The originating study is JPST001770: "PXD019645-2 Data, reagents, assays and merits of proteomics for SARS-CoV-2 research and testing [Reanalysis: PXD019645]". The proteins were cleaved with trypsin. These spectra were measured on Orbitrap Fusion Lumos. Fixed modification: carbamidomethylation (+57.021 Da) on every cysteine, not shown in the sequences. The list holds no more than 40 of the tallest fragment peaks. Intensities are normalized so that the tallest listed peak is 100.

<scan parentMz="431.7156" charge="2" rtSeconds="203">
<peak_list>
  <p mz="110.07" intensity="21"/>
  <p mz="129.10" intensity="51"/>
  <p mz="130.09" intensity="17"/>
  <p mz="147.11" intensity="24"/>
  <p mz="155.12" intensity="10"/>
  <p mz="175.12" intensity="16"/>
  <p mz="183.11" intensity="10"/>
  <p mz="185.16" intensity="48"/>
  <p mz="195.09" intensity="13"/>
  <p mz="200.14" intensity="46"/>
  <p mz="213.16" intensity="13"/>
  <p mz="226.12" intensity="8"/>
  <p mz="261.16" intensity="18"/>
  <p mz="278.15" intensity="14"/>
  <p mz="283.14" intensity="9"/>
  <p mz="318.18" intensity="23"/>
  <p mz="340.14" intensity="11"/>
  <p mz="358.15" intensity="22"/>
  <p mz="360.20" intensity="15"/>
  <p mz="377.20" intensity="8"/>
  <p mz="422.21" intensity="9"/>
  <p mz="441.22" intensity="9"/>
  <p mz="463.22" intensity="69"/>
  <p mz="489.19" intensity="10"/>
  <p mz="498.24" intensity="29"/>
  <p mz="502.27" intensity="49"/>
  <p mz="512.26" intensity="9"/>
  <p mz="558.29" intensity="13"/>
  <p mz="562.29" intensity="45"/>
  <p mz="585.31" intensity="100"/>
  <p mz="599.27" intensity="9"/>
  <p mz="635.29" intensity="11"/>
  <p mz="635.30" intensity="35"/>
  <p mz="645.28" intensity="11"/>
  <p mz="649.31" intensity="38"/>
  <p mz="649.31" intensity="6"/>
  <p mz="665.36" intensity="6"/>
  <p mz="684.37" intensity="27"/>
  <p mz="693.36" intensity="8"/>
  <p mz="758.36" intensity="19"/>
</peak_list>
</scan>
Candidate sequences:
#1 NIHGYMK (99%)
Modifications: none
Molecular formula: C38H59N11O10S
Theoretical neutral mass: 861.4167 Da
Precursor mass error: -0.1 ppm
Bonds covered: 5 of 6
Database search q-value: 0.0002
Precursor neutral mass: 861.417 Da
Order taken from the database: N1-I2
Fragment matches: 110.07 immonium H, 129.10 y1-H2O, 130.09 y1-NH3, 147.11 y1, 200.14 a2, 278.15 y2, 358.15 int(HGY), 422.21 b4, 441.22 y3, 489.19 int(HGYM), 498.24 y4, 635.30 y5